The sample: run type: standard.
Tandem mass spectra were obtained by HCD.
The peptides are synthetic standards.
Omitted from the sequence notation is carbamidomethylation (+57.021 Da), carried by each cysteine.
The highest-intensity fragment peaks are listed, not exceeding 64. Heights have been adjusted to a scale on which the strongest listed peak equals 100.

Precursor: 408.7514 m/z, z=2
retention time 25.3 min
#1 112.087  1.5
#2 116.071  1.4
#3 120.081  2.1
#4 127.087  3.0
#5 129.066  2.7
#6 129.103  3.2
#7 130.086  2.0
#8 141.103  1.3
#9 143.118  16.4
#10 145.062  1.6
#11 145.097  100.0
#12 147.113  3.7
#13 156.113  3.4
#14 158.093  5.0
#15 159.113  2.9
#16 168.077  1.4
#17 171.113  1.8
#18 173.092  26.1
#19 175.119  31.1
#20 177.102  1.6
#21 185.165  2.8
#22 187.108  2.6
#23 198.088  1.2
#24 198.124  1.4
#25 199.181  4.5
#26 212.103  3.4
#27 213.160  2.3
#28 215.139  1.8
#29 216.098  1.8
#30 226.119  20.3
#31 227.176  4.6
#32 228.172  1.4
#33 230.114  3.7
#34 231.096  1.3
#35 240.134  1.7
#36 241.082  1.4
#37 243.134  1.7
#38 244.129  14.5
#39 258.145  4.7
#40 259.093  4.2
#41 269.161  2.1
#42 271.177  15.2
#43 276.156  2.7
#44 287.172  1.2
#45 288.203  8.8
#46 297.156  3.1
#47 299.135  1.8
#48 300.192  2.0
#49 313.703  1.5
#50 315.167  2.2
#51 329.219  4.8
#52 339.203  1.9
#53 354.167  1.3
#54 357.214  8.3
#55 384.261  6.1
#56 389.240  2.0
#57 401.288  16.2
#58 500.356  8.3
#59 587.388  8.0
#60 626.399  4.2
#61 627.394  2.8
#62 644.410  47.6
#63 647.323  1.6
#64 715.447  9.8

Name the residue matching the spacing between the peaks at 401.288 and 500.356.
Difference 99.068, in line with valine (V) (residue mass 99.068).

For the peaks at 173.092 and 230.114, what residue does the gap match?
Delta = 57.022; match: glycine (G) (residue mass 57.021).

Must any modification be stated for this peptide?
Negative.

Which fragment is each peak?
175.119 (y1); 288.203 (y2); 401.288 (y3); 500.356 (y4); 587.388 (y5); 644.410 (y6); 715.447 (y7); 173.092 (b2); 230.114 (b3); 158.093 (y1-NH3); 271.177 (y2-NH3); 384.261 (y3-NH3); 626.399 (y6-H2O); 313.703 (y6-H2O^2); 212.103 (b3-H2O); 299.135 (b4-H2O); 145.097 (a2); 129.066 (internal AG); 145.062 (internal GS); 159.113 (internal SV-CO); 185.165 (internal VI-CO); 187.108 (internal SV); 198.088 (internal AGS-H2O); 199.181 (internal IL-CO); 213.160 (internal VI); 216.098 (internal AGS); 226.119 (internal GSV-H2O); 227.176 (internal IL); 244.129 (internal GSV); 300.192 (internal SVI); 315.167 (internal AGSV); 357.214 (internal GSVI); 112.087 (imm(R-NH3))

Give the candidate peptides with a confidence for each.
TAGSVILR
Conf.: 99%
Close rivals: nothing close

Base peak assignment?
Assignment for m/z 145.097: a2, i.e. the first 2 residues (TA), charge 1+, minus CO.

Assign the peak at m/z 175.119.
mz=175.119; ion=y1; description=the last residue (R), charge 1+

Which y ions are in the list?
y1, y2, y3, y4, y5, y6 and y7.

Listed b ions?
b2 and b3.